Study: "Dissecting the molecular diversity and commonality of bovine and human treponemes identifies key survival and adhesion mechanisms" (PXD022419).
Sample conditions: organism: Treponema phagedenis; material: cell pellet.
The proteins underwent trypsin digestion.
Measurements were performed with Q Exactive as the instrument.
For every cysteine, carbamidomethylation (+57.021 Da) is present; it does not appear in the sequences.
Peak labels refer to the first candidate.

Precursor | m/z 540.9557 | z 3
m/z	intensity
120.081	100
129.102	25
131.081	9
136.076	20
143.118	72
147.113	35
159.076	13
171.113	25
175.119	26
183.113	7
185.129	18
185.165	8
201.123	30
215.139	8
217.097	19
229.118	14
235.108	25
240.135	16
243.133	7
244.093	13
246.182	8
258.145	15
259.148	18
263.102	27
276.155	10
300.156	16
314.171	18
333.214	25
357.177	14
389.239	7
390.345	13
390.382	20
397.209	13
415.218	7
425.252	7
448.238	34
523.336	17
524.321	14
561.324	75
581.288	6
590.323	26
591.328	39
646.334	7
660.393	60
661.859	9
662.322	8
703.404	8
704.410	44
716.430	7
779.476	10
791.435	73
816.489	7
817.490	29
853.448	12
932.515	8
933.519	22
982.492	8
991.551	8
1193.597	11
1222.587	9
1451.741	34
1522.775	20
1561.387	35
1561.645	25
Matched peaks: y5 = 561.324 | y7 = 791.435 | a2 = 143.118 | y6 = 660.393 | y1 = 147.113 | y4 = 448.238 | y1-18 = 129.102 | b2 = 171.113 | y3 = 333.214 | b3-18 = 240.135 | b3 = 258.145 | y11 = 1193.597 | y2 = 246.182 | y9 = 991.551 | int. VIDS = 415.218
Suggested sequence: GLSAVDSSLMVIDSVK [0.99]
Mods: none
Chemical formula: C69H121N17O25S
Calculated mass: 1619.8440 Da
Mass error: +0.8 ppm
Intensity explained: 36%
Cleavages seen: 11 of 15
From protein: Peptide chain release factor 3 (prfC, A0A0B7GX67)
Residues: 103-118
Residues the ladder does not order: G1-L2, A4-V5, D6-S7, S8-L9